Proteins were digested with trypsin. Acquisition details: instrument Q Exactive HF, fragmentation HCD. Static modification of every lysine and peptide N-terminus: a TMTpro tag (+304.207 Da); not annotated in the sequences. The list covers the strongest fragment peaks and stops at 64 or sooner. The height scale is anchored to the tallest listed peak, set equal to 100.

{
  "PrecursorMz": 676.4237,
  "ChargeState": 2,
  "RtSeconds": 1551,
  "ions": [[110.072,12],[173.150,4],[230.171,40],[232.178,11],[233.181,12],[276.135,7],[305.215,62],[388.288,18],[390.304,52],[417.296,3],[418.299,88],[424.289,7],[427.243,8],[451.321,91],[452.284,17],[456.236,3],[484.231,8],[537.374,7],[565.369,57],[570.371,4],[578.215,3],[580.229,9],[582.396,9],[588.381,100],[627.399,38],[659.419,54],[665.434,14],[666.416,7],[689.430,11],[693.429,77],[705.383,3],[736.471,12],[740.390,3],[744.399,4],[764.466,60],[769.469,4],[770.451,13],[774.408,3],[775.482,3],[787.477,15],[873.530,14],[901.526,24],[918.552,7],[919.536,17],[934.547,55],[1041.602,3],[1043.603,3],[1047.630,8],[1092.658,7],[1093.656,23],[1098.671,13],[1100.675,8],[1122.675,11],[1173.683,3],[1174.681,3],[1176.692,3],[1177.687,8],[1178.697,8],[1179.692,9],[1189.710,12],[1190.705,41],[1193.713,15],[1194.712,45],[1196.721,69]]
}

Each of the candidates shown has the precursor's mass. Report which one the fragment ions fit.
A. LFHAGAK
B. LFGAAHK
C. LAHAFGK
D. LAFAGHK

LFGAAHK, listed as B.

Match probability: 0.95
Peak labels: y2 588.381, y1 451.321, b1 418.299, b4 693.429, intact tag 305.215, b5 764.466, b2 565.369, y6 934.547, y3 659.419, a1 390.304, b6 901.526, y5 787.477, a4 665.434, a6 873.530, y5-NH3 770.451, a5 736.471, imm H 110.072, a2 537.374, int(FGA) 276.135, y2-H2O 570.371